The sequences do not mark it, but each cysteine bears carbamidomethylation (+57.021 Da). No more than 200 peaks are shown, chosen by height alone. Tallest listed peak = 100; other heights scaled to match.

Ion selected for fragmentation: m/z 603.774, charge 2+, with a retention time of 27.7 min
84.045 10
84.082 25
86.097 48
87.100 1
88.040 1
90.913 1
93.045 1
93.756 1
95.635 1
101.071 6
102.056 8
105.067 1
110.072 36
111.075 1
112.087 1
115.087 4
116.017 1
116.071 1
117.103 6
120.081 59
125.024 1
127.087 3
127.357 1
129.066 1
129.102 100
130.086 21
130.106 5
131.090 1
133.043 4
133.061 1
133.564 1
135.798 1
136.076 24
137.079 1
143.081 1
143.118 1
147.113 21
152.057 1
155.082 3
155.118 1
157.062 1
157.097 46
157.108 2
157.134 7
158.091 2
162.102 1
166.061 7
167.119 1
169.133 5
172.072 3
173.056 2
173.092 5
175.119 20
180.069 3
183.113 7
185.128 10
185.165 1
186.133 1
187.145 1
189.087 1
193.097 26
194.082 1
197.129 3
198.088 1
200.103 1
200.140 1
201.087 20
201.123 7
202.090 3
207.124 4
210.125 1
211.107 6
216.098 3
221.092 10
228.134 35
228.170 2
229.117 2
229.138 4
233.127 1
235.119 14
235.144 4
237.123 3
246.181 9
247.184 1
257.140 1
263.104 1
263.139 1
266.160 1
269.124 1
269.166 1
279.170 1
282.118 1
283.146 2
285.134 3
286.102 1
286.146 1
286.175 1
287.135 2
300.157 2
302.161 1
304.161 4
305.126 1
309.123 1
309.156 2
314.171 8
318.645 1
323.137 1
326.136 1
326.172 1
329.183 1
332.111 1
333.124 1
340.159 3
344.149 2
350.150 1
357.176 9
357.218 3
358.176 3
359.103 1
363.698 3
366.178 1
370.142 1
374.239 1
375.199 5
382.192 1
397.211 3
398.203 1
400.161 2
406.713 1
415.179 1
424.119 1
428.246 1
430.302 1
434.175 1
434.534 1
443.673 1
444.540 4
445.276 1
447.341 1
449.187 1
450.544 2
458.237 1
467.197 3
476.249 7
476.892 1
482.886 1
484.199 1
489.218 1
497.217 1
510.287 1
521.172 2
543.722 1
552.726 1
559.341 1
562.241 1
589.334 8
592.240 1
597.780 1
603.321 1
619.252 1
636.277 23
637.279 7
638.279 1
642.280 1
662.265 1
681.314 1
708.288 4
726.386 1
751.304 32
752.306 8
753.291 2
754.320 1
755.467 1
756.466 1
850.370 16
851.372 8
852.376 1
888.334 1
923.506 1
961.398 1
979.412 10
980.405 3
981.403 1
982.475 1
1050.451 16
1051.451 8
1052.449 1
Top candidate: [+43.0058]-IAEVDCTAER
Estimated confidence: 0.99
Monoisotopic mass: 1205.5347 Da; Matched intensity: 51%; Bond coverage: 9 of 9; Protein match: Thioredoxin domain-containing protein 5 (TXNDC5, Q8NBS9); Residues: 376-385
Peak assignments: 129.102 (a1), 86.097 (L/I immonium), 157.097 (b1), 228.134 (b2), 751.304 (y6), 636.277 (y5), 175.119 (y1), 201.087 (internal AE), 1050.451 (y9), 850.370 (y7), 979.412 (y8), 84.045 (E-H2O immonium), 357.176 (b3), 752.306 (y6 iso1), 851.372 (y7 iso1), 1051.451 (y9 iso1), 102.056 (E immonium), 637.279 (y5 iso1), 201.123 (internal EV-CO), 476.249 (y4), 211.107 (internal EV-H2O), 130.106 (a1 iso1), 173.092 (internal TA), 375.199 (y3), 133.043 (C(cam) immonium), 229.138 (b2 iso1), 304.161 (y2), 202.090 (internal AE iso1), 155.082 (internal TA-H2O), 158.091 (y1-NH3), 157.108 (y1-H2O), 229.117 (internal EV), 287.135 (y2-NH3), 300.157 (internal AEV), 112.087 (R-NH3 immonium), 638.279 (y5 iso2), 961.398 (y8-H2O), 852.376 (y7 iso2), 1052.449 (y9 iso2), 88.040 (D immonium), 200.140 (a2), 619.252 (y5-NH3), 210.125 (b2-H2O), 318.645 (y5(2+)), 87.100 (L/I immonium iso1), 333.124 (internal CTA), 329.183 (a3), 458.237 (y4-H2O), 415.179 (internal AEVD)

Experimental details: The sample derives from Homo sapiens. Sample conditions: material: lung tissue; clinical group: adjacent non-tumor lung; method: label-free LC-MS/MS, Q Exactive, basic reversed-phase fractionation; fraction: bRPLC fraction 06. The peptides result from digestion with trypsin. Note that fragmentation was by HCD.